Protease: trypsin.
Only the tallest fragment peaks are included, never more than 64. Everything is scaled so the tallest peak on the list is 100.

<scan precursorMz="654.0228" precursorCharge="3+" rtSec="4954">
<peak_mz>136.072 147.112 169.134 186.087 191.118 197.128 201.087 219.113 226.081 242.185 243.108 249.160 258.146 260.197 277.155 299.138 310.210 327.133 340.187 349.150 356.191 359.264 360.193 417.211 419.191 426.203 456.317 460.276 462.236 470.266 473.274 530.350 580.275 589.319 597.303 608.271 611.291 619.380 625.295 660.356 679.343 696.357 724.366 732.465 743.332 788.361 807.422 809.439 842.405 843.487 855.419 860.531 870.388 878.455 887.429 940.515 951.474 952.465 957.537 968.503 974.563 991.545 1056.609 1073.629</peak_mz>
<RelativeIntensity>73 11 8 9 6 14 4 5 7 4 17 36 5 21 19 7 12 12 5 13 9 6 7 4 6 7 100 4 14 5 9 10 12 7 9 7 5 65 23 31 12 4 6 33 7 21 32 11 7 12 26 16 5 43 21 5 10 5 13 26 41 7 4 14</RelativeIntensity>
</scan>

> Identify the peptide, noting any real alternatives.
* YLGQYYVVNQLYPVLK, 0.99

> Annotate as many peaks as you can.
147.11: y1+, 169.13: PV-CO internal, 186.09: GQ internal, 197.13: PV internal, 242.19: y2-H2O+, 243.11: NQ internal, 249.16: a2+, 260.20: y2+, 277.16: b2+, 299.14: YY-CO internal, 310.21: PVL internal, 327.13: YY internal, 349.15: GQY internal, 356.19: NQL internal, 359.26: y3+, 360.19: YPV internal, 426.20: YYV internal, 456.32: y4+, 462.24: b4+, 473.27: LYPV internal, 597.30: a5+, 608.27: b5-NH3+, 619.38: y5+, 625.30: b5+, 732.47: y6+, 788.36: b6+, 843.49: y7-NH3+, 860.53: y7+, 887.43: b7+, 957.54: y8-NH3+, 974.56: y8+, 1056.61: y9-NH3+, 1073.63: y9+